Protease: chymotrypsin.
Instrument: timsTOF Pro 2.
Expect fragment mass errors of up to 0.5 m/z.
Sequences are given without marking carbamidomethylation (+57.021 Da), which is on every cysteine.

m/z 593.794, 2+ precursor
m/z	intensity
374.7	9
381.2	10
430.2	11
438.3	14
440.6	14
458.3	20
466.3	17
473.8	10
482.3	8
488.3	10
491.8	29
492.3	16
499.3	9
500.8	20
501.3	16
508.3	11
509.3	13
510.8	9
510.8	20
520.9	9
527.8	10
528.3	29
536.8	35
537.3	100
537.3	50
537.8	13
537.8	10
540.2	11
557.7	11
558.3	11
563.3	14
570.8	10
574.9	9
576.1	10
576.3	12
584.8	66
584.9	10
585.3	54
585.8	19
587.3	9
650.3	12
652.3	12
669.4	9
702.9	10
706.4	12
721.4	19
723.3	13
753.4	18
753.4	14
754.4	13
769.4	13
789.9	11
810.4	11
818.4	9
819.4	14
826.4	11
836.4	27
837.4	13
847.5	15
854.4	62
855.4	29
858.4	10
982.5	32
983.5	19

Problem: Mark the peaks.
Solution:
458.3: y_8++
466.3: b_5+
537.3: b_6+
584.8: prec-H2O++
650.3: y_5+
652.3: b_7+
721.4: y_6+
753.4: b_8+
836.4: b_9-H2O+
837.4: b_9-H2O+ isotope
854.4: b_9+
855.4: b_9+ isotope
858.4: y_7+
982.5: b_10+
983.5: b_10+ isotope

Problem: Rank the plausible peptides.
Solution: IGTGHADTTKW, 0.99